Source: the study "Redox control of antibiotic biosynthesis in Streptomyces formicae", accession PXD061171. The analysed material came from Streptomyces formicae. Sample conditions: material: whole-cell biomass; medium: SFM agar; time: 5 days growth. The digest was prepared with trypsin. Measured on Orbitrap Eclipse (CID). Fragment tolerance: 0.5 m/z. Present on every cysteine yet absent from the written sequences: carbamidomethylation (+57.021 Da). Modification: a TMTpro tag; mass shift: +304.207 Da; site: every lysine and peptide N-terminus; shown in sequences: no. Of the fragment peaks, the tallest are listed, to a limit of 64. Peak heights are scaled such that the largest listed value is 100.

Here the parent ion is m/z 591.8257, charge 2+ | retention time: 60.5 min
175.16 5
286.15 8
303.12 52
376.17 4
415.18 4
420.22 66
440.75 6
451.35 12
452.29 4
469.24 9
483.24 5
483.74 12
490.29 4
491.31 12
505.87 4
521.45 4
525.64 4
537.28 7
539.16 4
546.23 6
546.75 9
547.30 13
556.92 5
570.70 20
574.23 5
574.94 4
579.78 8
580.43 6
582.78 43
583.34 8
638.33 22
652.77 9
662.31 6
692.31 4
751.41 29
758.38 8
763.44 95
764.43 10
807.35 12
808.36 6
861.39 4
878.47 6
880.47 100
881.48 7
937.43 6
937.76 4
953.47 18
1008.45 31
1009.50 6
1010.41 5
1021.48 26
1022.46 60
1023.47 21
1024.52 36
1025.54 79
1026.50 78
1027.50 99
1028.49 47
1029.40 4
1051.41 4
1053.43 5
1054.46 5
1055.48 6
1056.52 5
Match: DAFLEGAR
Match probability: 99%
Mods: only the fixed ones; Theoretical neutral mass: 1181.6365 Da; Mass error: +0.3 ppm; Share of listed intensity explained: 41%; Bonds covered: 7 of 7; Observed mass: 1181.637 Da; Order not fixed by the main ion series: none
Fragment ions: y1 175.16, y3-NH3 286.15, y3 303.12, y4-NH3 415.18, b1 420.22, b2 491.31, precursor-H2O²⁺ 582.78, b3 638.33, y6 692.31, b4 751.41, y7 763.44, y7 13C 764.43, b5 880.47, b5 13C 881.48, b6 937.43, b7 1008.45, b7 13C 1009.50